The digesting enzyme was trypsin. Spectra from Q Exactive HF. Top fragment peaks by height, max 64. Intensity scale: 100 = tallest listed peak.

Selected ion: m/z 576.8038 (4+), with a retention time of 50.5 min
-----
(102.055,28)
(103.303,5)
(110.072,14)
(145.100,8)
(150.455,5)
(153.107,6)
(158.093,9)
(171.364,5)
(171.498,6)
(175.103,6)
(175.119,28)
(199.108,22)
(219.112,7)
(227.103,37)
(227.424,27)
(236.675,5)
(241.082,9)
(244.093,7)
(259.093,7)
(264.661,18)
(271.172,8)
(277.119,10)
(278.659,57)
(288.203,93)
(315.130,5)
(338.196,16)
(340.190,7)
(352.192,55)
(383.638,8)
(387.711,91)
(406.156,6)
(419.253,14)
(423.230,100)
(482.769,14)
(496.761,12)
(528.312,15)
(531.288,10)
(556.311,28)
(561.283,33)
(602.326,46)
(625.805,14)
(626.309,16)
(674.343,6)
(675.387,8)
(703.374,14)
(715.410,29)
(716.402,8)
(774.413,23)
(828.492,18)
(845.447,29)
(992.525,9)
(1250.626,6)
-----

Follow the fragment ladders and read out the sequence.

Precursor m/z = 576.8038, charge = 4+, neutral mass = 2303.186 Da.

The y-ion series, read from the C-terminus, with a start of 19.018 (water plus a proton):
y1 175.119: +156.101 = R
y2 288.203: +113.084 = L/I
y4 531.288: +243.085 = possibly D + Q, or E + N, or G + W
y5 602.326: +71.038 = A
y6 715.410: +113.084 = L/I
y7 828.492: +113.082 = L/I
Delta (MH+ - last y): 1475.70 = residues not identified by this step

In the b series, reading runs from the N-terminus and begins at a proton (1.007):
b ion 419.253: +418.246 = a mass that would fit N, or G + G, after taking off the terminal +304.21
b ion 556.311: +137.058 = H
b ion 703.374: +147.063 = F
b ion 774.413: +71.039 = A
b ion 845.447: +71.034 = A
b ion 992.525: +147.078 = F
b ion 1250.626: +258.101 = a mass that would fit E + E

Across the two ladders, b 1250.626 to the complement of y 828.492: 226.08 = possibly E + P

Partial sequence: [418.246 Da]HFAAF[258.101 Da][226.08 Da]LLA[243.085 Da]LR. L = Leu or Ile.

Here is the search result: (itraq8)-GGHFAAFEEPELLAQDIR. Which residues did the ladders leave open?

(itraq8)-GG accounts for the 418.246 gap (calc. 418.248).
EE accounts for the 258.101 gap (calc. 258.085).
PE accounts for the 226.08 gap (calc. 226.095).
QD accounts for the 243.085 gap (calc. 243.086).
The whole peptide comes to 2303.185 Da, against 2303.186 measured.

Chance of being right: 99%
Peak labels:
102.055 imm E
110.072 imm H
158.093 y1-NH3
175.119 y1
199.108 internal EP-CO
219.112 internal FA
227.103 internal EP
241.082 internal EE-H2O
244.093 internal QD
259.093 internal EE
271.172 y2-NH3
277.119 internal FE
278.659 b3^2
288.203 y2
315.130 internal AQD
352.192 b4^2
387.711 b5^2
406.156 internal FEE
419.253 b2
423.230 b6^2
496.761 b7^2
528.312 a3
531.288 y4
556.311 b3
561.283 b8^2
602.326 y5
625.805 b9^2
626.309 b9^2 iso1
674.343 b10^2
675.387 a4
703.374 b4
715.410 y6
774.413 b5
828.492 y7
845.447 b6
992.525 b7
1250.626 b9